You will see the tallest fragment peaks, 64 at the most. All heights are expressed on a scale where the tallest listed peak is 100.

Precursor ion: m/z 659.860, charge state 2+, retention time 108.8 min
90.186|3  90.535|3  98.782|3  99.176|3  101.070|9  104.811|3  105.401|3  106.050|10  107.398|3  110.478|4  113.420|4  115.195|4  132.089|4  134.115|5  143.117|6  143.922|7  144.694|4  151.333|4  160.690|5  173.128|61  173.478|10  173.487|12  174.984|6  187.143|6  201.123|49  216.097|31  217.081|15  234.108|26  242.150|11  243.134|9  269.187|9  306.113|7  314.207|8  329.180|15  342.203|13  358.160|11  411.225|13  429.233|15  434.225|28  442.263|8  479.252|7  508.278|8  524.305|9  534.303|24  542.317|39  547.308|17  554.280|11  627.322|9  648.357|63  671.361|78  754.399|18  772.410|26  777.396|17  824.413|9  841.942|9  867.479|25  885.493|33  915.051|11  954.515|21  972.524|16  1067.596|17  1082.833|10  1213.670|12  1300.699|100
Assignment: SLLDLETLSLQS [firm]
Modified residues: none; Chemical formula: C57H99N13O22; Calculated monoisotopic mass: 1317.7028 Da; Source protein: Proline and serine-rich protein 3 (PROSER3, Q2NL68); Location: 189-200; Protein's organism: Homo sapiens; Residues whose order the peaks leave open: S1-L2
Interpreted peaks: 101.070 [imm. Q] | 106.050 [y1] | 173.128 [a2] | 201.123 [b2] | 216.097 [y2-18] | 217.081 [y2-17] | 234.108 [y2] | 242.150 [internal LQ] | 243.134 [internal LE] | 314.207 [b3] | 329.180 [y3-18] | 342.203 [internal LLD] | 358.160 [internal DLE] | 411.225 [b4-18] | 429.233 [b4] | 434.225 [y4] | 442.263 [internal LSLQ] | 524.305 [b5-18] | 542.317 [b5] | 547.308 [y5] | 648.357 [y6] | 671.361 [b6] | 754.399 [b7-18] | 772.410 [b7] | 777.396 [y7] | 867.479 [b8-18] | 885.493 [b8] | 954.515 [b9-18] | 972.524 [b9] | 1067.596 [b10-18] | 1213.670 [b11]

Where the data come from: The sample was prepared from Homo sapiens. Conditions of this sample: run type: fraction series; strain: SK-N-MC expressing HLA-A*02:01; material: cells; health: Ewing sarcoma; treatment: untreated; extract: HLA class I peptides (bb7.2 immunoprecipitation); fraction: 5. Keep in mind that nobody digested this sample with a protease before measuring it. MS used: Orbitrap Fusion.